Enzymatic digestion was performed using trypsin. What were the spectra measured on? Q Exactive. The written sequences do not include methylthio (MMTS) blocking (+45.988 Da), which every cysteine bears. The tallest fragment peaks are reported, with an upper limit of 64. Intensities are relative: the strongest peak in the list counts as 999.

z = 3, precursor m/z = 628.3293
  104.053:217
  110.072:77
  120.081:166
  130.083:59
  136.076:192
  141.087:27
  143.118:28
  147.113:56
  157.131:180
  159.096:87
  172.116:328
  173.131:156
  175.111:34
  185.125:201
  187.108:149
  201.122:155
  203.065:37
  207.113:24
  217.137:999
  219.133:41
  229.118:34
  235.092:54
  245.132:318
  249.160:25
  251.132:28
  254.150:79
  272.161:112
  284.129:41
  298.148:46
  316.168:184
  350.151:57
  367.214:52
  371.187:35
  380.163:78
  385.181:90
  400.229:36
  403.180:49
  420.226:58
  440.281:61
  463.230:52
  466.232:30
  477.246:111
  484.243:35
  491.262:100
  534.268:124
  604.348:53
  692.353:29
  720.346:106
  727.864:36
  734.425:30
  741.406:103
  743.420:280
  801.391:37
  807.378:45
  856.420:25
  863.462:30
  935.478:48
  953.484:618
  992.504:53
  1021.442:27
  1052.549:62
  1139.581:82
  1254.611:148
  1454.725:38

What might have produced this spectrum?
#1 MIALSIDSVPDHLAWSK, probability 0.99

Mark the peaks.
104.053 imm. M, 110.072 imm. H, 147.113 y(1), 187.108 internal-SV, 201.122 internal-LS, 203.065 internal-DS, 217.137 a(2), 229.118 internal-ID, 245.132 b(2), 254.150 internal-ALS-H2O, 272.161 internal-ALS, 316.168 b(3), 403.180 internal-SIDS, 420.226 y(3), 463.230 internal-PDHL, 477.246 y(8)++, 491.262 y(4), 534.268 internal-PDHLA, 604.348 y(5), 720.346 internal-PDHLAW, 727.864 y(13)++, 741.406 y(6), 856.420 y(7), 935.478 y(8)-H2O, 953.484 y(8), 1052.549 y(9), 1139.581 y(10), 1254.611 y(11), 1454.725 y(13)

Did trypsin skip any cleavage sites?
There are none.

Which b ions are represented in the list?
b2 and b3.

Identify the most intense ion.
The ion a(2) gives the peak at m/z 217.137; it corresponds to the first 2 residues (MI), charge 1+, minus CO.

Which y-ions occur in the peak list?
y1, y3, y4, y5, y6, y7, y8, y9, y10, y11 and y13.